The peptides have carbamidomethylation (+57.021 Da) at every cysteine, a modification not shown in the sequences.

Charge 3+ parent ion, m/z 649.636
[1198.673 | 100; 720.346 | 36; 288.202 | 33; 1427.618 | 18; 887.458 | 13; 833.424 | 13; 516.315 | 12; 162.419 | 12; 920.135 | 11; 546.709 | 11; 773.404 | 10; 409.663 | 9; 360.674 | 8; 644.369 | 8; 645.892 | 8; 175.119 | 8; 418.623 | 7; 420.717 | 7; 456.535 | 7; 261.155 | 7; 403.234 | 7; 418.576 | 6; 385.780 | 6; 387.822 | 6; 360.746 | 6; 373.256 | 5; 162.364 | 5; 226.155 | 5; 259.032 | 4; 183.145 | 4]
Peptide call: RHIS[+79.9663]EDLENEQLDIR
Probability correct: 0.99
Other candidates: none
Explained intensity: 40%; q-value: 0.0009; From protein: HECT-type E3 ubiquitin transferase (nedd4l, A0A6P6IXE7); Residues: 533-547; Observed mass: 1945.886 Da
Annotated peaks:
[1198.673 | 100 unknown; 720.346 | 36 b6-98; 288.202 | 33 y2; 1427.618 | 18 unknown; 887.458 | 13 y7; 833.424 | 13 b7-98; 516.315 | 12 y4; 162.419 | 12 unknown; 920.135 | 11 unknown; 546.709 | 11 unknown; 773.404 | 10 y6; 409.663 | 9 b6^2+; 360.674 | 8 b6-98^2+; 644.369 | 8 y5; 645.892 | 8 unknown; 175.119 | 8 y1; 418.623 | 7 unknown; 420.717 | 7 unknown; 456.535 | 7 unknown; 261.155 | 7 unknown; 403.234 | 7 y3; 418.576 | 6 unknown; 385.780 | 6 unknown; 387.822 | 6 unknown; 360.746 | 6 unknown; 373.256 | 5 unknown; 162.364 | 5 unknown; 226.155 | 5 unknown; 259.032 | 4 unknown; 183.145 | 4 unknown]

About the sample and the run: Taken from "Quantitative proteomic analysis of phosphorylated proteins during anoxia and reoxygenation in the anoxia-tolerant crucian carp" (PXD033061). Biological source: Carassius carassius. Sample details: material: brain; extract: phosphopeptides (TiO2 enrichment). Digestion: trypsin. The instrument used was Q Exactive.